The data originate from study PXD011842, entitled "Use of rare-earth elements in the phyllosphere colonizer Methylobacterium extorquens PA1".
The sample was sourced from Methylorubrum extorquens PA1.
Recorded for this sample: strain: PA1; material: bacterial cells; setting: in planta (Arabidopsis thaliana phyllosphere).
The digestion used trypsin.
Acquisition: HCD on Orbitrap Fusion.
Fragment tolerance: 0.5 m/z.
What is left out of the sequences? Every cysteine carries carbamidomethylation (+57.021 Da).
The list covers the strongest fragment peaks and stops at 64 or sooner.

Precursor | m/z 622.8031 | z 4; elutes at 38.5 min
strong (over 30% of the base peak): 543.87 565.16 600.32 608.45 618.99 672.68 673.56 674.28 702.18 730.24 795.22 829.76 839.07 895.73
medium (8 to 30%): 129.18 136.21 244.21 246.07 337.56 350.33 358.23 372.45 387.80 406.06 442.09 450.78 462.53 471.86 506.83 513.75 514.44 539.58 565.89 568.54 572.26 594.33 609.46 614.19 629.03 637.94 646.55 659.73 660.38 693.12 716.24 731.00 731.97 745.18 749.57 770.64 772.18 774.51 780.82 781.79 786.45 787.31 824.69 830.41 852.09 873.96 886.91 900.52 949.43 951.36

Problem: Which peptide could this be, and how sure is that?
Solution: TREGNDLYHEMIESNVNKNPK (0.99)

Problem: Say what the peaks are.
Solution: y1-H2O 129.18; Y immonium 136.21; y2 244.21; y6^2+ 350.33; y3 358.23; b9^2+ 543.87; y14^3+ 568.54; y5 600.32; b10^2+ 608.45; b11^2+ 674.28; y12^2+ 702.18; b12^2+ 730.24; y13^2+ 770.64; b7 786.45; b7 isotope 787.31; b13^2+ 795.22; y14^2+ 852.09; b15^2+ 895.73; y8 900.52; b8 949.43

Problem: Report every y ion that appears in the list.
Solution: y2, y3, y5, y6, y8, y12, y13 and y14.

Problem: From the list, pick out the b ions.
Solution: b7, b8, b9, b10, b11, b12, b13 and b15.

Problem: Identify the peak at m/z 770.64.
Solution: mz=770.64; ion=y13^2+; description=the last 13 residues (HEMIESNVNKNPK), charge 2+

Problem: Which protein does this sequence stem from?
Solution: ATP synthase subunit beta (atpD, A0A1S1P256), residues 194 to 214.